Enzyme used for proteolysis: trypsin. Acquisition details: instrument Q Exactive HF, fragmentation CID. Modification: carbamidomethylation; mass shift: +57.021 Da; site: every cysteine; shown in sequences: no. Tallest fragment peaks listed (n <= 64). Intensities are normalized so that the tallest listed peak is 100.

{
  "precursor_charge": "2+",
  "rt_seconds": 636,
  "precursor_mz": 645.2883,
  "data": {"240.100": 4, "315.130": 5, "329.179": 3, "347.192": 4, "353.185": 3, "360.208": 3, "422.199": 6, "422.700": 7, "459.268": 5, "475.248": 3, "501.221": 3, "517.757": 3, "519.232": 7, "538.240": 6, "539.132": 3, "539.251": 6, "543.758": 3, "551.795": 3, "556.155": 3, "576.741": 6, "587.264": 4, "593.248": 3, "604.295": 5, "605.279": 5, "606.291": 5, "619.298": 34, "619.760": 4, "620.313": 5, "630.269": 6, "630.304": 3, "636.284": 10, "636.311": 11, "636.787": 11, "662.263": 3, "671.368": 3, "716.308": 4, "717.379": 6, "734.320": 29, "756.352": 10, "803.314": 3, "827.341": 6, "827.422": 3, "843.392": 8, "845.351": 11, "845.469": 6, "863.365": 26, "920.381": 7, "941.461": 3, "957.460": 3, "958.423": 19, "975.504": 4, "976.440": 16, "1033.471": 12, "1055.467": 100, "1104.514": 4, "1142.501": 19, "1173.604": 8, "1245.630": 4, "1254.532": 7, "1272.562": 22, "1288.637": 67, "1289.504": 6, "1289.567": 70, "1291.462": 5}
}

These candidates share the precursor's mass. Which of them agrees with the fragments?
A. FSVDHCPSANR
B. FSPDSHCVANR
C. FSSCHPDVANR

B

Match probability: 99%
Explained peaks: 422.199 = y7(2+) | 459.268 = y4 | 519.232 = y9-H2O(2+) | 619.298 = y5 | 636.284 = parent-H2O(2+) | 636.787 = parent-H2O(2+) 13C | 756.352 = y6 | 843.392 = y7 | 958.423 = y8 | 1055.467 = y9 | 1142.501 = y10 | 1289.567 = parent